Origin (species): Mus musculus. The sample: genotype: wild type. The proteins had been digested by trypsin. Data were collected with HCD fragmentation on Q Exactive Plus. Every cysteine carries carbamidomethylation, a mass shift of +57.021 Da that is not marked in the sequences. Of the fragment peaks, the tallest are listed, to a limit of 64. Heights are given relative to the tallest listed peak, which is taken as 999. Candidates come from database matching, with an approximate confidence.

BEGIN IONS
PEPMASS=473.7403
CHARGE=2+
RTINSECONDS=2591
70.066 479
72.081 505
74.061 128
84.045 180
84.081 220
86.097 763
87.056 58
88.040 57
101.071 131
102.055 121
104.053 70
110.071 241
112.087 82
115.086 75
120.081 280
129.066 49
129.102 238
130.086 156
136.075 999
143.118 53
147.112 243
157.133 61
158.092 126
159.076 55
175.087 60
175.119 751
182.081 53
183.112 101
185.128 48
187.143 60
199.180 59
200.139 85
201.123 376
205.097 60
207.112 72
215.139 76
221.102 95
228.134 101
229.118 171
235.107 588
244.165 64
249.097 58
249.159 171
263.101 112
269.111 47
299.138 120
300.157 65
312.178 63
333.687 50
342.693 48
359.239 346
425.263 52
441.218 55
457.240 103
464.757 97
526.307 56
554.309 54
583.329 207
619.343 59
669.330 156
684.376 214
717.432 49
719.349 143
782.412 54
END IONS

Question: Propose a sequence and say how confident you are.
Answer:
  DFTGTIHR - near certain, 99%

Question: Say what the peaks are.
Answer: 74.061 imm. T | 86.097 imm. L/I | 88.040 a1 | 110.071 imm. H | 112.087 imm. R-NH3 | 120.081 imm. F | 158.092 y1-NH3 | 175.119 y1 | 235.107 a2 | 263.101 b2 | 312.178 y2 | 333.687 y6-H2O++ | 342.693 y6++ | 425.263 y3 | 526.307 y4 | 583.329 y5 | 684.376 y6

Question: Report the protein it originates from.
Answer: Potassium voltage-gated channel subfamily A member 1 (Kcna1, P16388), residues 197 to 204.

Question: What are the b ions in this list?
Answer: b2.

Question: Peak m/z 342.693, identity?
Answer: It is y6++ at m/z 342.693: the last 6 residues (TGTIHR), charge 2+.

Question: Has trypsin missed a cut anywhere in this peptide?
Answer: It has none.